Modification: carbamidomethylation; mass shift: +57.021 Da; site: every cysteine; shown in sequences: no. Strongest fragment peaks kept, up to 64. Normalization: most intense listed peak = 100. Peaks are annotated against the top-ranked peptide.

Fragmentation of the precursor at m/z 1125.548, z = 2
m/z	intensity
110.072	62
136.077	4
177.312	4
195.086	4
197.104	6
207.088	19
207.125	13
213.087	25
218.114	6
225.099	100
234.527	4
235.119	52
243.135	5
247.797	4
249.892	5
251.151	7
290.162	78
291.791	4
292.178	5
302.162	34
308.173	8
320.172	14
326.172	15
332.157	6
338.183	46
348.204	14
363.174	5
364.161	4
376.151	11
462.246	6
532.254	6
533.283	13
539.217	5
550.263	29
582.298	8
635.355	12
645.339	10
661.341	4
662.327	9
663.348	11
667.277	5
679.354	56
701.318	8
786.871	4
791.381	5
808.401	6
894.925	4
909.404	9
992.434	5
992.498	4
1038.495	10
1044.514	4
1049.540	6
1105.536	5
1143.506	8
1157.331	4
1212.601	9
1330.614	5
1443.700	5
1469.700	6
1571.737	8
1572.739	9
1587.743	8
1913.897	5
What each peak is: 218.11 (y2), 332.16 (y3), 582.30 (y5), 679.35 (y6), 808.40 (y7), 1049.54 (y10), 1212.60 (y11), 1587.74 (y14), 225.10 (b2), 338.18 (b3), 550.26 (b5), 663.35 (b6), 1038.50 (b9), 1571.74 (b14), 662.33 (y6-NH3), 207.09 (b2-H2O), 320.17 (b3-H2O), 532.25 (b5-H2O), 645.34 (b6-H2O), 197.10 (a2), 635.36 (a6), 207.13 (internal PH-CO), 213.09 (internal PD), 235.12 (internal PH), 243.14 (internal LE), 251.15 (internal HI), 326.17 (internal LPD), 348.20 (internal PHI), 364.16 (internal EPH), 376.15 (internal PYD), 462.25 (internal PHIN), 533.28 (internal PHINA), 539.22 (internal PYDY), 667.28 (internal PYDYGA), 701.32 (internal PDLPYD), 110.07 (imm(H)), 136.08 (imm(Y)), 1572.74 (b14 13C)
Assignment: HSLPDLPYDYGALEPHINAQ (very high, 99%)
Molecular formula: C102H148N26O32 | Calculated mass: 2249.0753 Da | Intensity explained: 73% | Species: Homo sapiens | Neutral mass: 2249.081 Da | Residues the ladder does not order: H1-S2, P4-D5, P7-D9, G11-L13, H16-I17, A19-Q20

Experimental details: Species sampled: Homo sapiens. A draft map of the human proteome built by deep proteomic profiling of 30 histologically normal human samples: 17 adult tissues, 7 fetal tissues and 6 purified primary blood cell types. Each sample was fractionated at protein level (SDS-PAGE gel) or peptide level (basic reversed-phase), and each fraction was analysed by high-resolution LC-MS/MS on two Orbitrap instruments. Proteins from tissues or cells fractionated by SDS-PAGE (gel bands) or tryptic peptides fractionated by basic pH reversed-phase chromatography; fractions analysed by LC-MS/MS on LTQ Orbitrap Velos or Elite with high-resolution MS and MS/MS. Fragmented using HCD.